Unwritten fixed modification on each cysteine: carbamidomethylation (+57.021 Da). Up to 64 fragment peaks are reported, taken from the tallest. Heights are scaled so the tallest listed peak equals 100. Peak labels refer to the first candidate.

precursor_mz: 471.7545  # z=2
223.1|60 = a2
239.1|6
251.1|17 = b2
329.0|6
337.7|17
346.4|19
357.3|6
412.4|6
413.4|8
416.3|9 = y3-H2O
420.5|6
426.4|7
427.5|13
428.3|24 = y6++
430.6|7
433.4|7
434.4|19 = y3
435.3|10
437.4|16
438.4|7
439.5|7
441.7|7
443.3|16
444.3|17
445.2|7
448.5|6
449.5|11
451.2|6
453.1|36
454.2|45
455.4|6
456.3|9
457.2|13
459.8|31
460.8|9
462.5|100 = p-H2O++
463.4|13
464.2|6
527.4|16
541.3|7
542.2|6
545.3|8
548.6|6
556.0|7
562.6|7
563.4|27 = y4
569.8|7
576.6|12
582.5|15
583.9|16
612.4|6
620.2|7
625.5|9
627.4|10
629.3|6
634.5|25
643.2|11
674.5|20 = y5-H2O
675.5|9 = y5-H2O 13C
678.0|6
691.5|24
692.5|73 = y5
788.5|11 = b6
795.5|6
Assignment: SYEEIR(+10)K(+8)
How sure: near certain
Modified residues: a heavy SILAC label on R6 and a heavy SILAC label on K7
Calculated monoisotopic mass: 941.4937 Da
Error: +0.8 ppm
Bond coverage: 5 of 6
From protein: ATP-dependent zinc metalloprotease FtsH (ftsH, A0A0H3KEJ6)
Organism: Staphylococcus aureus
Residues whose order the peaks leave open: I5-R6

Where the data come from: The sample analysed here came from Staphylococcus aureus subsp. aureus str. Newman. Protease for the digest: trypsin. Method used for fragmentation: CID. Fragment tolerance: 0.5 m/z.